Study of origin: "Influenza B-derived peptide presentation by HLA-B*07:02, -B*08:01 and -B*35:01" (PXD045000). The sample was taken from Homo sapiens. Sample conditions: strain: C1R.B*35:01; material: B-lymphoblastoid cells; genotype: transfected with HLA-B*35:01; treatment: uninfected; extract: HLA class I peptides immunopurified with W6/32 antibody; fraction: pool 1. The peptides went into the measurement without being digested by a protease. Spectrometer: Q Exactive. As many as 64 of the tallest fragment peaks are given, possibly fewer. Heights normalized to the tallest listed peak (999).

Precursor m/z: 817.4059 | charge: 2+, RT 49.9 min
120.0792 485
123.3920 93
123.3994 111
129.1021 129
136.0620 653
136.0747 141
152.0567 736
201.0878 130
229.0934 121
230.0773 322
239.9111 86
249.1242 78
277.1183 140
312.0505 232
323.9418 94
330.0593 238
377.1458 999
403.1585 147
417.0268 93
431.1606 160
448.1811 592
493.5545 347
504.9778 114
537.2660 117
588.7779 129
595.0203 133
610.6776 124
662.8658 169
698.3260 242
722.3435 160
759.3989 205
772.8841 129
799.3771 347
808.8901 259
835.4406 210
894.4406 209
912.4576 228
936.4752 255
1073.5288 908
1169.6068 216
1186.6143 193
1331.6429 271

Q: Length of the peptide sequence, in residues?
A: 14 amino acid residues.

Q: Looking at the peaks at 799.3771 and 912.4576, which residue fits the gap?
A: The match is leucine or isoleucine (L/I): gap 113.0805, residue mass 113.0841.

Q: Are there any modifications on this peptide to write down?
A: No modification to report.

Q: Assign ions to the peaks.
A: y(6) = 722.3435 | y(7) = 835.4406 | y(8) = 936.4752 | y(9) = 1073.5288 | y(9)++ = 537.2660 | y(10) = 1186.6143 | b(2) = 230.0773 | b(3) = 377.1458 | b(4) = 448.1811 | b(6) = 698.3260 | b(7) = 799.3771 | b(8) = 912.4576 | b(13)++ = 772.8841 | y(2)-H2O = 201.0878 | y(10)-NH3 = 1169.6068 | b(4)-NH3 = 431.1606 | b(8)-H2O = 894.4406 | precursor-NH3++ = 808.8901 | int NN = 229.0934 | int FE-CO = 249.1242 | int FE = 277.1183 | imm. F = 120.0792

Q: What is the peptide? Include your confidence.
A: NDFAIHTLKNNFEA
Conf.: confident, 99%
Also possible: none in contention

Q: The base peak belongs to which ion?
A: The peak at m/z 377.1458 is the ion b(3), which here means the first 3 residues (NDF), charge 1+.